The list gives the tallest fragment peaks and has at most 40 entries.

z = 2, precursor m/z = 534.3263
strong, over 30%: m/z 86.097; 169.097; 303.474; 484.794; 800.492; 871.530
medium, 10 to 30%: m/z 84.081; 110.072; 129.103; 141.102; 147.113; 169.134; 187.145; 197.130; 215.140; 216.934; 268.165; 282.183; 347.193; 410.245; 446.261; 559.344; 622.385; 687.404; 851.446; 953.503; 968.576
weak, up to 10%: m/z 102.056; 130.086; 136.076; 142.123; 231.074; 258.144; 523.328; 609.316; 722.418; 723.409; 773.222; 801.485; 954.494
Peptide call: VPALQLVAEK
Match probability: 99%
Next best: n/a
Theoretical neutral mass: 1066.6386 Da
Precursor mass error: -0.6 ppm
Bond coverage: 8 of 9
Organism: Drosophila melanogaster
Observed mass: 1066.638 Da
Fragment annotation: 84.081 imm(K-NH3); 86.097 imm(L/I); 102.056 imm(E); 129.103 y1-H2O; 130.086 y1-NH3; 141.102 PA-CO internal; 147.113 y1; 169.097 PA internal; 169.134 a2; 197.130 b2; 258.144 y2-H2O; 268.165 b3; 282.183 PAL internal; 347.193 y3; 446.261 y4; 484.794 y9^2; 523.328 PALQL internal; 559.344 y5; 622.385 b6; 687.404 y6; 800.492 y7; 871.530 y8; 968.576 y9

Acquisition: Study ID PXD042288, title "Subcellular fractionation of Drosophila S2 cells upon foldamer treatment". The analysed material came from Drosophila melanogaster. Recorded for this sample: material: cultured cells; medium: Schneider's Drosophila medium; time: 48 h. Proteins were digested with trypsin. Instrument: Q Exactive HF; fragmentation: HCD.